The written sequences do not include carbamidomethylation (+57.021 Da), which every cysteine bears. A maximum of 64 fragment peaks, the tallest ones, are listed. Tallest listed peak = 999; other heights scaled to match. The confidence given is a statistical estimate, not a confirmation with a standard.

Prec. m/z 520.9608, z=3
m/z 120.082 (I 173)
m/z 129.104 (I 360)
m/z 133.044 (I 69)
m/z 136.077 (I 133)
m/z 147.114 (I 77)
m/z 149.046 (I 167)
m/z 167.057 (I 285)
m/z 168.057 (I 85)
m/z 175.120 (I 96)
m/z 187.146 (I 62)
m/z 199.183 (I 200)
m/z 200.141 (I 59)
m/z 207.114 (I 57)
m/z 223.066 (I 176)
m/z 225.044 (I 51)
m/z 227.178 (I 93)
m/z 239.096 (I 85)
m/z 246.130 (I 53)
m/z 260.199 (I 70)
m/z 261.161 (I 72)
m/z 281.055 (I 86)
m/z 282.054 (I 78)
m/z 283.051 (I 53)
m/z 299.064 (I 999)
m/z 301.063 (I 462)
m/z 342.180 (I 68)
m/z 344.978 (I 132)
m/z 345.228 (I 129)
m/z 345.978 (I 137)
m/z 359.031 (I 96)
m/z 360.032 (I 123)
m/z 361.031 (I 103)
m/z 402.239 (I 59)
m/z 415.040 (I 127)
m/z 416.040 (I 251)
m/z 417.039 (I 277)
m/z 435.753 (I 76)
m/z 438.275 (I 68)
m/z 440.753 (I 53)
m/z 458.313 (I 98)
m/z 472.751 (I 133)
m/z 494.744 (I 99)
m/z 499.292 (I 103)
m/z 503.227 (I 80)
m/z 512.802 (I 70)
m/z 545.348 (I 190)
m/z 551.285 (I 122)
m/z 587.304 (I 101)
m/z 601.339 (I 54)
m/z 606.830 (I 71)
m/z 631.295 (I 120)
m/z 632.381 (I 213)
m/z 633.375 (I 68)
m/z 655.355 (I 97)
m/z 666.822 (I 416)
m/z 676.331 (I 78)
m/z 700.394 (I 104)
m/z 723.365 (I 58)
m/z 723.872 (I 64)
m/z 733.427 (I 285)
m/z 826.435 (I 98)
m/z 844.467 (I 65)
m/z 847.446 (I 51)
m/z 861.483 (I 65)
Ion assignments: 175.120 y1 +R; 345.228 y3 +AV; 458.313 y4 +L; 545.348 y5 +S; 632.381 y6 +S; 733.427 y7 +T; 861.483 y8 +Q; 587.304 b5; 700.394 b6 +L; 844.467 y8-NH3; 342.180 b6-NH3++; 133.044 imm. C(cam)
Peptide: IKNACLQTSSLAVR 99%
Modified residues: only the fixed ones
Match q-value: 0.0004
Protein: SCY1-like protein 2 (SCYL2, Q6P3W7)
Organism: Homo sapiens
Residues the ladder does not order: I1-C5, A12-V13

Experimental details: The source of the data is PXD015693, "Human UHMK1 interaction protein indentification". The sample comes from Homo sapiens. Sample conditions: strain: HEK293T; material: cells; extract: anti-Flag M2 immunoprecipitate, SDS-PAGE gel; method: LCQ Classic ion trap MS/MS. Protein digestion was performed with trypsin. The peptide ions were fragmented by HCD.